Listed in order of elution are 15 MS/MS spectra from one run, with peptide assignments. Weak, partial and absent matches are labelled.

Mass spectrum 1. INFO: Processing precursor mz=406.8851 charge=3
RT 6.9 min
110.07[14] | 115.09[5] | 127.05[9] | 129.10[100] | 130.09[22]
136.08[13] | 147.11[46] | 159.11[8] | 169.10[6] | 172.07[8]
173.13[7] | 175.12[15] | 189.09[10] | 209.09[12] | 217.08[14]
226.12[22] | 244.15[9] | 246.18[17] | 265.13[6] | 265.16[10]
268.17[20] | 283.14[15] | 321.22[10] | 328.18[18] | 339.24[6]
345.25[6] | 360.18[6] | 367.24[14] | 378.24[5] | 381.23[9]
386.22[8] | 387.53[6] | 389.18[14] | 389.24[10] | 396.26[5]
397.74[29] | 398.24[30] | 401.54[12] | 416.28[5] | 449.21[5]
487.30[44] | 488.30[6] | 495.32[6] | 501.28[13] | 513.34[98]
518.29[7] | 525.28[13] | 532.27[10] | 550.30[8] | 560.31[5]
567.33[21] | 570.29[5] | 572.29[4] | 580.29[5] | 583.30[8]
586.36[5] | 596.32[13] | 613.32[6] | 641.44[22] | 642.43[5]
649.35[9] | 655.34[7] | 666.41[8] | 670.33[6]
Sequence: no reliable match

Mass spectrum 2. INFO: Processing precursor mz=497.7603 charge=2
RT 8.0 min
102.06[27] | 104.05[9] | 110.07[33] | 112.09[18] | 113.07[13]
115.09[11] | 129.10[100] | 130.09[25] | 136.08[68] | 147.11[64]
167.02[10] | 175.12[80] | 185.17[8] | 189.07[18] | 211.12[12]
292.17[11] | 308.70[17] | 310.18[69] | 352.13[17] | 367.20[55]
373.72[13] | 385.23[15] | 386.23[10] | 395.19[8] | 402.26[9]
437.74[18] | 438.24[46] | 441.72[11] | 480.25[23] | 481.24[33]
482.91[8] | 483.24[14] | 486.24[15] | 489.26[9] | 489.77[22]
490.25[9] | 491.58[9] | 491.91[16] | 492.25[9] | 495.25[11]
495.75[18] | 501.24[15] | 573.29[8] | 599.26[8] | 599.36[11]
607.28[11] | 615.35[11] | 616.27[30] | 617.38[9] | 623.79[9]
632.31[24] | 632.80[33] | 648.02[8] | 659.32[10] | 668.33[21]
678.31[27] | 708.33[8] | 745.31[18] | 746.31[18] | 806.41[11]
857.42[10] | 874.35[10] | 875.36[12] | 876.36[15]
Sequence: no reliable match

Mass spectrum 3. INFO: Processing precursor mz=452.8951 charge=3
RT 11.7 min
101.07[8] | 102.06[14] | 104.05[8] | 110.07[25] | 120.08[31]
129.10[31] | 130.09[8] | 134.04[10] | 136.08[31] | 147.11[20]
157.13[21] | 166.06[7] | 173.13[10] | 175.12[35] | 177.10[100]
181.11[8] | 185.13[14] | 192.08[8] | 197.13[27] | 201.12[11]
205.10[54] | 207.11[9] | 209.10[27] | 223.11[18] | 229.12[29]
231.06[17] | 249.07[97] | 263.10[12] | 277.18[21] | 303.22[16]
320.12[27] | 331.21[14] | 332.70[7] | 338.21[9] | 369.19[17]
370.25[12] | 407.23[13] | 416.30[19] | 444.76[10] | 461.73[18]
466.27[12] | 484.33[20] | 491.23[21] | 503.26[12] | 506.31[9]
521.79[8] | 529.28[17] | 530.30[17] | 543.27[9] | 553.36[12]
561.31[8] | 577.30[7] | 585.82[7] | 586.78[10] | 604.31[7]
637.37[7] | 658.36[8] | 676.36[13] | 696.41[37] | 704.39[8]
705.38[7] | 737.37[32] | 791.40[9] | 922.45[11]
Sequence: none found

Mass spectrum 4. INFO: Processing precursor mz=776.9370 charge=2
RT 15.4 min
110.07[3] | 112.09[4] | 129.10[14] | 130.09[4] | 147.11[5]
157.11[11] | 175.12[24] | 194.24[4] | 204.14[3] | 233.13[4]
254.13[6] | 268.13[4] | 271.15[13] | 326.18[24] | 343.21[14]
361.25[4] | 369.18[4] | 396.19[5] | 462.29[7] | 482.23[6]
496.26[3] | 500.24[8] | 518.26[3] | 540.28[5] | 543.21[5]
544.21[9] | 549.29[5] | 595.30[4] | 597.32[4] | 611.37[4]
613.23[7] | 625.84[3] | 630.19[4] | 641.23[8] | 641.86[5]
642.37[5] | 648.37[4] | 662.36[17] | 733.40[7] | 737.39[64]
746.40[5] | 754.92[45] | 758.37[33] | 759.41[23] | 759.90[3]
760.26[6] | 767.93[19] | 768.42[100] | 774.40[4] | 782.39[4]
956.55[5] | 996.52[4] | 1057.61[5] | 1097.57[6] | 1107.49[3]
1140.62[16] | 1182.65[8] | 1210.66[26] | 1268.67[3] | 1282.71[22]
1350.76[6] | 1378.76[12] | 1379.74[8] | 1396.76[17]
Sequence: none found

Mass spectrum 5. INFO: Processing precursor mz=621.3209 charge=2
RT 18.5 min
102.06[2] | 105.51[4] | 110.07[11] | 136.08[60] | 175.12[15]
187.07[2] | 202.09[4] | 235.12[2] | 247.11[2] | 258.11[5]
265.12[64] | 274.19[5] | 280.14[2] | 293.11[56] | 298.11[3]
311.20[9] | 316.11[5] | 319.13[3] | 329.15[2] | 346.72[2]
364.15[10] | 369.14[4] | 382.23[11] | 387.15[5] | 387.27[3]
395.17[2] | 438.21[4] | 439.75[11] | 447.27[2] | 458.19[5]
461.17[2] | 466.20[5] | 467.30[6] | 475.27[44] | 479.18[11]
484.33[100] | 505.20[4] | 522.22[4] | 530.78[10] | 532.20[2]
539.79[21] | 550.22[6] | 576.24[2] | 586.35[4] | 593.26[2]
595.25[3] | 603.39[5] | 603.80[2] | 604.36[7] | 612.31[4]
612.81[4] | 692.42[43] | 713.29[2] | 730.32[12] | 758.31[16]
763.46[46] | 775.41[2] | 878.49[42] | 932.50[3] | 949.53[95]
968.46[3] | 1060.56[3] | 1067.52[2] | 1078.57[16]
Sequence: no peptide assigned

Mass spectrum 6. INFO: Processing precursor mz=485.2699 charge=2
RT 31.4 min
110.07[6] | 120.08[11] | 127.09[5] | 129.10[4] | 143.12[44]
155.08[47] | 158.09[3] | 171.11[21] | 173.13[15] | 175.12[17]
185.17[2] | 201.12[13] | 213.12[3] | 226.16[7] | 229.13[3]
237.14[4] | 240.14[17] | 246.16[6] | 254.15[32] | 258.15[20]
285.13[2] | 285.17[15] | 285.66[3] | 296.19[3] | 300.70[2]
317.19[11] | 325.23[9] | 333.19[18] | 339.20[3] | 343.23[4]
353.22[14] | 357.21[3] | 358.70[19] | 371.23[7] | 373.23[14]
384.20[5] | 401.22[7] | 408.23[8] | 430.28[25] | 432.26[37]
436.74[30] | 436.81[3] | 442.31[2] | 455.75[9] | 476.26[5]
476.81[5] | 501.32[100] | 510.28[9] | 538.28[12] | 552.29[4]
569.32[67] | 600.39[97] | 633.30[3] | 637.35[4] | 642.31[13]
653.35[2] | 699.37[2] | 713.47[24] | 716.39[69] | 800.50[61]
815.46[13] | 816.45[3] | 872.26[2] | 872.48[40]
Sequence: none found
Some peaks fit a peptide that may have been co-isolated: GLSLVALAAR, 2+, precursor 485.81. Ions: 171.11 = b2; 175.12 = y1; 246.16 = y2; 258.15 = b3; 317.19 = y3; 371.23 = b4; 430.28 = y4; 501.32 = y5; 600.39 = y6; 713.47 = y7; 800.50 = y8

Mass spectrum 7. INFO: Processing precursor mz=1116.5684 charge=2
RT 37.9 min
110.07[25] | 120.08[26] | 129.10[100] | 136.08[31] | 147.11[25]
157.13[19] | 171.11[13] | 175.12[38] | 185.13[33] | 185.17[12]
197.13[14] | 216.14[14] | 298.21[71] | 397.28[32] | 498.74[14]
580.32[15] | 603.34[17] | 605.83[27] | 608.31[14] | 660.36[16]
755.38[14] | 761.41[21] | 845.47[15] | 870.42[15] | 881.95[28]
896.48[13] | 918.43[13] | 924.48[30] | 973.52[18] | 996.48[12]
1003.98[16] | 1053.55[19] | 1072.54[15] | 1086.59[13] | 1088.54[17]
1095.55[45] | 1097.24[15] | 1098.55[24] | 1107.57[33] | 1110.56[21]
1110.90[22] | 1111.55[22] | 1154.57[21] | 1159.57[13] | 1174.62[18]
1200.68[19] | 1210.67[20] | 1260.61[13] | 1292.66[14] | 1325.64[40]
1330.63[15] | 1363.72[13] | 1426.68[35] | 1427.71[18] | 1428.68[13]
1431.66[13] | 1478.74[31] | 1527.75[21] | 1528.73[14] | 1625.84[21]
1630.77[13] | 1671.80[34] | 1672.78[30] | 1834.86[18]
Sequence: none found
Some peaks fit a peptide that may have been co-isolated: IIEDHFDYNLQLESVLER, 2+, precursor 1117.07. Ions: 175.12 = y1; 603.34 = y5; 755.38 = b6; 845.47 = y7; 1363.72 = y11; 1478.74 = y12; 1630.77 = b13

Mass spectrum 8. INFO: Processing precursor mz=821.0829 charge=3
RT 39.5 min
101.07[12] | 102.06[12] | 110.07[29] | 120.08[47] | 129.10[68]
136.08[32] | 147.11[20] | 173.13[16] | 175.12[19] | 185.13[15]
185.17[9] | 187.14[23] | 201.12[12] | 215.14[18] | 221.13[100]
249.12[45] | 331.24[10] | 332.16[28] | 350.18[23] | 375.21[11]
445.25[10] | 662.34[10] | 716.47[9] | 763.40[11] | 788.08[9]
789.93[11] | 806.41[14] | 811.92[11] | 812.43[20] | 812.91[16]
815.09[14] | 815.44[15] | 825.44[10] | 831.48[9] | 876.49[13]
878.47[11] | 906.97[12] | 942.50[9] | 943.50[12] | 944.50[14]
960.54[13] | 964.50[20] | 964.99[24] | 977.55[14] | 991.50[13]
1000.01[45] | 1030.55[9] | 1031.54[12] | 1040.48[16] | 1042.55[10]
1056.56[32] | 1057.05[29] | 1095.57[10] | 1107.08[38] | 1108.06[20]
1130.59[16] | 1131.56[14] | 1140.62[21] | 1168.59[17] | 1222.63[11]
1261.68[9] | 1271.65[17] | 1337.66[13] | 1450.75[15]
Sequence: unknown
Some peaks fit a peptide that may have been co-isolated: TFTIADYAKLDFDEDSGKIALK, 3+, precursor 821.10. Ions: 147.11 = y1; 249.12 = b2; 331.24 = y3; 716.47 = y7; 960.54 = y9; 1222.63 = y11; 1337.66 = y12; 1450.75 = y13

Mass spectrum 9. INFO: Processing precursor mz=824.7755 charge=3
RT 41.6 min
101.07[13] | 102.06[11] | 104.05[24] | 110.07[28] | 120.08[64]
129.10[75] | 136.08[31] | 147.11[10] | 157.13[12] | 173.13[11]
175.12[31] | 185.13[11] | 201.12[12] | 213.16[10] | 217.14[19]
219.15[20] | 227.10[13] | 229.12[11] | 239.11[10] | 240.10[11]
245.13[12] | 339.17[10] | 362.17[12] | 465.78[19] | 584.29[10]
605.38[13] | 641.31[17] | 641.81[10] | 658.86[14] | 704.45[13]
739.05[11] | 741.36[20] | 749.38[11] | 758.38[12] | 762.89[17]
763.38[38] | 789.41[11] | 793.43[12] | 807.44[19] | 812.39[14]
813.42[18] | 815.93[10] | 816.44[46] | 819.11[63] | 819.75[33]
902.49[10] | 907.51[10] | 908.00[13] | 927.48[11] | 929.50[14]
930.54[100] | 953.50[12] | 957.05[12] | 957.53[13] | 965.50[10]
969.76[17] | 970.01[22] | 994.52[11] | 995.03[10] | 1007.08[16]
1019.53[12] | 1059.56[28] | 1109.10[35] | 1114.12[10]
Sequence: QQVEEGRKLDDMLPEVFALVR
How sure: 0.90
Not ruled out: none
Precursor mass error: +8.3 ppm; Bond coverage: 4 of 20
Ions assigned: 101.07 = a1; 102.06 = imm(E); 104.05 = imm(M); 120.08 = imm(F); 175.12 = y1; 239.11 = b2-H2O; 240.10 = b2-NH3; 339.17 = b3-NH3; 465.78 = y8++; 605.38 = y5; 641.31 = b11-NH3++; 704.45 = y6; 762.89 = b13-H2O++; 930.54 = y8

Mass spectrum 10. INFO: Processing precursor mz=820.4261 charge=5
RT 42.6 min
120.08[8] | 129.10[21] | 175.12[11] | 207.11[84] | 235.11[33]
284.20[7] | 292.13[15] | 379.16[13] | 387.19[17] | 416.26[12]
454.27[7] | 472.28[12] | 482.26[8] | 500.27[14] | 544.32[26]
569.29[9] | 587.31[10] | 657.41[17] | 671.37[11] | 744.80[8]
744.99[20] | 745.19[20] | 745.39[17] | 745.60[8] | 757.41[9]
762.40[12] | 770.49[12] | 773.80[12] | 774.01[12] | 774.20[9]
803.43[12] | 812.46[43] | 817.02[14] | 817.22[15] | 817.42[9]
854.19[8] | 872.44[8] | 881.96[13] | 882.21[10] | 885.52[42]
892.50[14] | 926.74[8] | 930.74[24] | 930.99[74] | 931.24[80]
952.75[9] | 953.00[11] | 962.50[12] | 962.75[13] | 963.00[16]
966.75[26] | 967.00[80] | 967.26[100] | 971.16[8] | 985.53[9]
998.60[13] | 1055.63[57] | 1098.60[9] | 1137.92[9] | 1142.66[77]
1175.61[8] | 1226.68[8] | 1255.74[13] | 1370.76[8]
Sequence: unidentified

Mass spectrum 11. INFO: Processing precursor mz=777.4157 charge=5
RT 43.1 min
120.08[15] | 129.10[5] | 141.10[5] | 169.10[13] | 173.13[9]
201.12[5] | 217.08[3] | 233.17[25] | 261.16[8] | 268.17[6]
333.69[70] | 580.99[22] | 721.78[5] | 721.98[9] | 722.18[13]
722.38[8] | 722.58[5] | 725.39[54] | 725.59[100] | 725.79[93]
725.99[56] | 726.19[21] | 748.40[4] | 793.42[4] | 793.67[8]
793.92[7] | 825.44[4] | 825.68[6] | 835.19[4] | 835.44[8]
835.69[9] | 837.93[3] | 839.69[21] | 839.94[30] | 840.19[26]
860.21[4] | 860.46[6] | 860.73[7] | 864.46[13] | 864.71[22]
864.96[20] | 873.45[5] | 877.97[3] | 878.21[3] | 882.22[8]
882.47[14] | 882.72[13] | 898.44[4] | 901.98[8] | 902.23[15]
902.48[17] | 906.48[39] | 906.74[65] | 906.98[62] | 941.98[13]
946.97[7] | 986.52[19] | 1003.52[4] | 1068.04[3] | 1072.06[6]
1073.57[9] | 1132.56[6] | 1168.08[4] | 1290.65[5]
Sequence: FLPAVGQGALGIEFREDRADLRDMLAFLDHRPTR
How sure: 0.50
Not ruled out: none
Ions assigned: 120.08 = imm(F); 233.17 = a2; 261.16 = b2; 333.69 = y5++; 580.99 = y14+++; 1072.06 = b20++

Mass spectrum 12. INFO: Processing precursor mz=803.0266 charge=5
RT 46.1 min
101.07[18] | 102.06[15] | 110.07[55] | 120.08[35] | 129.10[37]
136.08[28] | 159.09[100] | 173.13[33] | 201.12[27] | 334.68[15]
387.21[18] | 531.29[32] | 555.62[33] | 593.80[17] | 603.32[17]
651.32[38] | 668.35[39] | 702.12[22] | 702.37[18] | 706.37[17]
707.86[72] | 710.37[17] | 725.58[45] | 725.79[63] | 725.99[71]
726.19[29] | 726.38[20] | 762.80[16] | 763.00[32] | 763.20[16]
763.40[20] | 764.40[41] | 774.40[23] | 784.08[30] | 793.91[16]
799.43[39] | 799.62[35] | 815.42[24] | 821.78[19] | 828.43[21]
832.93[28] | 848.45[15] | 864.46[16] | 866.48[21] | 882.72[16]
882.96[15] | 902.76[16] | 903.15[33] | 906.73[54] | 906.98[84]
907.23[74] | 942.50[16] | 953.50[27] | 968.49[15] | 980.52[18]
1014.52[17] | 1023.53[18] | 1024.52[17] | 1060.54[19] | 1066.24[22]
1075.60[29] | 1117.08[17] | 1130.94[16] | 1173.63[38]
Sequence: no reliable match

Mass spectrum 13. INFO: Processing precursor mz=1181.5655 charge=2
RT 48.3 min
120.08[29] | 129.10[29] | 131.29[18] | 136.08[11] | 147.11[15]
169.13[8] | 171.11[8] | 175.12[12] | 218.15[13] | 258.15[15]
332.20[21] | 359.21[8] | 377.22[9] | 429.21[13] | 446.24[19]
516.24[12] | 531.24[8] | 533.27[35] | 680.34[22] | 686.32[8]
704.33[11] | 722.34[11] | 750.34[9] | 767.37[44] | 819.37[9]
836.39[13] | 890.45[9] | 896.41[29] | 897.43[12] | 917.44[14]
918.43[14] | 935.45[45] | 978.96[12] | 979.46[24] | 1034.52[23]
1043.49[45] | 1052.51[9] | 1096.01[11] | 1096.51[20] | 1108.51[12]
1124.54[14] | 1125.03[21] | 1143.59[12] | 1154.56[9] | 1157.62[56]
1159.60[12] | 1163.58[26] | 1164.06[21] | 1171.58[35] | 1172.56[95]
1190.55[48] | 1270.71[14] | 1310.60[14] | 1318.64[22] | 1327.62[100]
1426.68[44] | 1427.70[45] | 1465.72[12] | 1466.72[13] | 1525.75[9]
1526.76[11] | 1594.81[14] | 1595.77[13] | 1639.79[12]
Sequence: no confident match

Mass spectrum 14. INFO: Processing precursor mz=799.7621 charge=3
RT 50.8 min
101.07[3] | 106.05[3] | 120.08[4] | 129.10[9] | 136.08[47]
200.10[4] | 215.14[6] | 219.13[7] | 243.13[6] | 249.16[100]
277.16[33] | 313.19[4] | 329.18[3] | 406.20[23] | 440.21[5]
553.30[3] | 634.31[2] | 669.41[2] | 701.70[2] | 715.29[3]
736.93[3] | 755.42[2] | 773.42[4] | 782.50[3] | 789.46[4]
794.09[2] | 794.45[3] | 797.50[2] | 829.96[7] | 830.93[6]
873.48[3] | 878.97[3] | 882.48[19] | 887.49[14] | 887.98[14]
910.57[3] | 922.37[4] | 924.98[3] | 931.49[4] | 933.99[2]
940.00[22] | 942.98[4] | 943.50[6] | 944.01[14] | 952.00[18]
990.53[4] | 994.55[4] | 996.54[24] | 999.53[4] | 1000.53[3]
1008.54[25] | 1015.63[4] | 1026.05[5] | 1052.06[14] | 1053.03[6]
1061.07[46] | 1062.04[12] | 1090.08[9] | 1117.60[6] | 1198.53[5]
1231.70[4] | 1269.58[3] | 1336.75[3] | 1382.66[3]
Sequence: no reliable match

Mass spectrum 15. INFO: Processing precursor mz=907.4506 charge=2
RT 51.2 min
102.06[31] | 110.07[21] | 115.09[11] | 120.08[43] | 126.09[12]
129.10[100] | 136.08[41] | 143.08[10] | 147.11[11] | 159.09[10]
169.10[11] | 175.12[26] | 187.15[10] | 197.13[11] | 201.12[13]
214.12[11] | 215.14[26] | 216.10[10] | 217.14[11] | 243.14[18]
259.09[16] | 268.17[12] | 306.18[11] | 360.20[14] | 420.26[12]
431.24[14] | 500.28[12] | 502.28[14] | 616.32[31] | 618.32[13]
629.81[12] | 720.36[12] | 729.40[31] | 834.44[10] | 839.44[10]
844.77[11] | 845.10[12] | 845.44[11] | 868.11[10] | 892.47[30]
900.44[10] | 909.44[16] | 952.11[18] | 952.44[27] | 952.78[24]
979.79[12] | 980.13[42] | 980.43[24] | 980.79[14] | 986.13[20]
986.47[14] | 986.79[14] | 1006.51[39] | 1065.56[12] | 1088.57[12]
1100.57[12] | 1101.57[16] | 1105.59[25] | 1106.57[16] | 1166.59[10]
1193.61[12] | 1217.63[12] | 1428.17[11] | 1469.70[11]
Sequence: no reliable match

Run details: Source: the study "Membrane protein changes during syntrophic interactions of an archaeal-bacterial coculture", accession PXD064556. The study's record names Nitratidesulfovibrio vulgaris str. Hildenborough and Methanococcus maripaludis S2. Sample details: material: whole cells; medium: CCMA medium, anaerobic, 37 °C; time: stationary phase. The enzyme used for digestion was trypsin. How were the spectra acquired? On Orbitrap Exploris 480, using HCD.